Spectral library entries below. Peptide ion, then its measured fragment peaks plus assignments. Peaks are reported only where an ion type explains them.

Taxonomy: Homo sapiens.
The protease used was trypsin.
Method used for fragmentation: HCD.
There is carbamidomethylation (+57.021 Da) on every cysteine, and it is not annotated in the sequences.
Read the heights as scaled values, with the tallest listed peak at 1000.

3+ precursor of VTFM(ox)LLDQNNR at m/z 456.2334
  646.29 / 1000 [y5+]
  531.27 / 477 [y4+]
  514.24 / 339 [y4-NH3+]
  403.21 / 327 [y3+]
  495.23 / 317 [b4+]
  608.31 / 190 [b5+]
  629.27 / 170 [y5-NH3+]
  295.11 / 161 [internal FM(ox)]
  330.18 / 154 [b3-H2O+]
  396.16 / 144 [internal TFM(ox)]
  759.38 / 135 [y6+]
  509.25 / 134 [internal TFM(ox)L]
  580.32 / 122 [a5+]
  289.16 / 103 [y2+]
  120.08 / 102 [imm. F]
  175.12 / 100 [y1+]
  544.32 / 93 [b5-CH4SO+]
  872.46 / 90 [y7+]
  348.19 / 87 [b3+]
  590.31 / 85 [b5-H2O+]
  173.13 / 77 [a2+]
  408.20 / 74 [internal FM(ox)L]
  386.18 / 65 [y3-NH3+]
  628.28 / 64 [y5-H2O+]
  201.12 / 64 [b2+]
  477.22 / 53 [b4-H2O+]
  513.26 / 52 [y4-H2O+]
  261.13 / 51 [internal M(ox)L]
  244.09 / 50 [internal DQ]
  229.12 / 49 [internal LD]
  272.14 / 49 [y2-NH3+]
  378.15 / 48 [internal TFM(ox)-H2O]
  233.13 / 46 [internal M(ox)L-CO]
  315.14 / 28 [y5-NH3++]
Certainty: 0.99